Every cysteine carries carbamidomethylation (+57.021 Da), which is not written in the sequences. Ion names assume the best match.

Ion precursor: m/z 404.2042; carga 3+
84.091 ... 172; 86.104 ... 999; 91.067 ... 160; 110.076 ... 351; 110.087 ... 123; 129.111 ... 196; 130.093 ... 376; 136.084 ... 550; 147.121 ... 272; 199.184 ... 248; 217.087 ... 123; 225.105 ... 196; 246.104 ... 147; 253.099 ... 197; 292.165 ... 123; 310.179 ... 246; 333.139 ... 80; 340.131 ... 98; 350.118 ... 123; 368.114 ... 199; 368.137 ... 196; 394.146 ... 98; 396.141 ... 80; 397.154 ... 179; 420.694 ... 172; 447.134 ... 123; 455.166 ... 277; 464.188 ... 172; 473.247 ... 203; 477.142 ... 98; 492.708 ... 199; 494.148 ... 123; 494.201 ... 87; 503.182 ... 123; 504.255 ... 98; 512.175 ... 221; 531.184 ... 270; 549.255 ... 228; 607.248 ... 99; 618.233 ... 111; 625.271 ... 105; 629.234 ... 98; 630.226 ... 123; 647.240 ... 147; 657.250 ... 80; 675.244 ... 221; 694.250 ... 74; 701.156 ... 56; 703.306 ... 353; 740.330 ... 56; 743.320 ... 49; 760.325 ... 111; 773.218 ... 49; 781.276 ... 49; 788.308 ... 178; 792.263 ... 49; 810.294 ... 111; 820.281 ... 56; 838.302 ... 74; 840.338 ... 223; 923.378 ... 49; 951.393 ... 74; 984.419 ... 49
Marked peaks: a2 199.18; y2 310.18; y7^2 464.19; y3 473.25; y8^2 492.71; y9^2 549.26; y5 703.31; y6 840.34; y8 984.42
Rank 1: ILGSHDDYYK - secure
PTMs: none
Precursor mass error: +19.9 ppm
Share of listed intensity explained: 18%
Bond coverage: 7 of 9
Precursor neutral mass: 1209.591 Da
Order not shown by the fragments: Y9-K10

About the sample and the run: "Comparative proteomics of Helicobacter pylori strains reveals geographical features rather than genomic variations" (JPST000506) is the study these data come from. Recorded for this sample: organism: Helicobacter pylori. The proteins underwent trypsin digestion.